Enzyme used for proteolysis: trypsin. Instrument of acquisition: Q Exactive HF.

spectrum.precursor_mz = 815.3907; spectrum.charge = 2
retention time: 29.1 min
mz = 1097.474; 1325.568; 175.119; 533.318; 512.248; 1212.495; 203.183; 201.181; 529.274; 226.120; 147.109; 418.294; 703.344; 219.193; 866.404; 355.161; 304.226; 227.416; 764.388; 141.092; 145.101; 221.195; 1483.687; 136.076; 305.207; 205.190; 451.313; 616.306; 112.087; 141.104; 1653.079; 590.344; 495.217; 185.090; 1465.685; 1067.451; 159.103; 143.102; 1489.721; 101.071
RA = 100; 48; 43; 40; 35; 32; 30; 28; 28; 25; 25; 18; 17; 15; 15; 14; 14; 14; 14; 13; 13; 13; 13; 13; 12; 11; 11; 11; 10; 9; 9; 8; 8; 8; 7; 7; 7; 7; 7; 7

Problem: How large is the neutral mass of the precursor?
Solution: The neutral mass is 1628.767 Da, from (m/z − 1.00728) × 2.

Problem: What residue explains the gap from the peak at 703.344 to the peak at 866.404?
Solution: A residue mass of 163.063, that of tyrosine (Y), matches the observed gap of 163.060.

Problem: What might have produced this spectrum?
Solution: [iTRAQ8plex]-LDGC[Propionamide]YSSPQER
How sure: probable, 90%

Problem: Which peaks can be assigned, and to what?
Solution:
- 175.119: y1
- 529.274: y4
- 616.306: y5
- 703.344: y6
- 866.404: y7
- 1097.474: y9
- 1212.495: y10
- 418.294: b1
- 533.318: b2
- 590.344: b3
- 764.388: b4
- 512.248: y4-NH3
- 226.120: internal-PQ
- 355.161: internal-PQE
- 101.071: imm(Q)
- 112.087: imm(R-NH3)
- 136.076: imm(Y)

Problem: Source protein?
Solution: Alpha-galactosidase (A0A8C2QYV1), residues 155 to 165; it is shared, with other genes numbering 4.

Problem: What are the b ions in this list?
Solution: b1, b2, b3 and b4.

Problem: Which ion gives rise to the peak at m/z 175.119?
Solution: At m/z 175.119: y1, corresponding to the last residue (R), charge 1+.

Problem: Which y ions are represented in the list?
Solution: y1, y4, y5, y6, y7, y9 and y10.